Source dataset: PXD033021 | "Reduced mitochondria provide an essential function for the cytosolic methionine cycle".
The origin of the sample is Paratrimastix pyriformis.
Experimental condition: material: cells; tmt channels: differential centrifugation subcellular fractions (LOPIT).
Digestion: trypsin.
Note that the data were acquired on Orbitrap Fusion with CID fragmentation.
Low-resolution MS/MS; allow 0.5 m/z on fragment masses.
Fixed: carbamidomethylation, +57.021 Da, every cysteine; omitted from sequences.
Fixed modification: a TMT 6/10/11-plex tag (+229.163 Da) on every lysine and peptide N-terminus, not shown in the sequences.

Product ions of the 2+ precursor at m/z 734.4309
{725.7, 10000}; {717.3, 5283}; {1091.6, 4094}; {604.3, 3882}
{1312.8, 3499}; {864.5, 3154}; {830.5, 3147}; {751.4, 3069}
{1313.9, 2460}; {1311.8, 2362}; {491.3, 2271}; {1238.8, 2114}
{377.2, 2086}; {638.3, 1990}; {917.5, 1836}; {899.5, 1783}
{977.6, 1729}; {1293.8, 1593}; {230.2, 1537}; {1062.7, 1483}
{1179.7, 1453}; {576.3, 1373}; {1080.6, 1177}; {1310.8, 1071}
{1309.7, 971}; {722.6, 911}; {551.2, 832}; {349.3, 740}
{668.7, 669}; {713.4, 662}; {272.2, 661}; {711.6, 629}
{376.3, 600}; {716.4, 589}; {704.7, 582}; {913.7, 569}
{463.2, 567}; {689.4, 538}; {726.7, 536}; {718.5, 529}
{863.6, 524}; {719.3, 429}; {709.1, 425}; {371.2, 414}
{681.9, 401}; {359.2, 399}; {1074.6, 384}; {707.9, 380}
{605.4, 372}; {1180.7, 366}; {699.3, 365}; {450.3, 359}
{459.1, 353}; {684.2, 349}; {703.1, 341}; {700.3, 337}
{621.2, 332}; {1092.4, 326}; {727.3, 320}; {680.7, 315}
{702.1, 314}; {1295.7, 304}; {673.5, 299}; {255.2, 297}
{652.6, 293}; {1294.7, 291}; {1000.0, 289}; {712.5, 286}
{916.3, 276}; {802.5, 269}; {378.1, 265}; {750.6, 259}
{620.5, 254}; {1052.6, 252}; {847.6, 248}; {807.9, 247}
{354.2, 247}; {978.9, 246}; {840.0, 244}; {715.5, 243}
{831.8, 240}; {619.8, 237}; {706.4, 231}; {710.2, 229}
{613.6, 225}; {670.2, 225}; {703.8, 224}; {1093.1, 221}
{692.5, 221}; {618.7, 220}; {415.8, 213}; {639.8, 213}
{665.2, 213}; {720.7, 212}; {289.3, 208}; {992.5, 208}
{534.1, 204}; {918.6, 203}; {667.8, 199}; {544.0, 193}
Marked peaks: y2 +NR 289.3, y4 +YV 551.2, y5 +S 638.3, y6 +L 751.4, y7 +I 864.5, y8 +L 977.6, y9 +N 1091.6, b1 +F 377.2, b2 +N 491.3, b3 +L 604.3, b4 +I 717.3, b5 +L 830.5, b6 +S 917.5, b7 +Y 1080.6, b8 +V 1179.7, b9 +N 1293.8, y2-NH3 272.2, y3-NH3 371.2, y5-NH3 621.2, y9-NH3 1074.6, b6-H2O 899.5, b7-H2O 1062.7, a1 349.3, a2 463.2, a3 576.3, a4 689.4, a7 1052.6, prec-H2O(2+) 725.7, b1 M+1 378.1, b3 M+1 605.4, b4 M+1 718.5, b6 M+1 918.6, b8 M+1 1180.7, b9 M+1 1294.7
Candidate: FNLILSYVNR
Conf.: near certain, 99%
Could also be: nothing close
Monoisotopic mass: 1466.8448 Da
Mass error: +1.6 ppm
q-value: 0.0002
Source protein: Cullin N-terminal domain-containing protein (PAPYR_2819, A0ABQ8USA0)
Location: 116-125
Organism: Paratrimastix pyriformis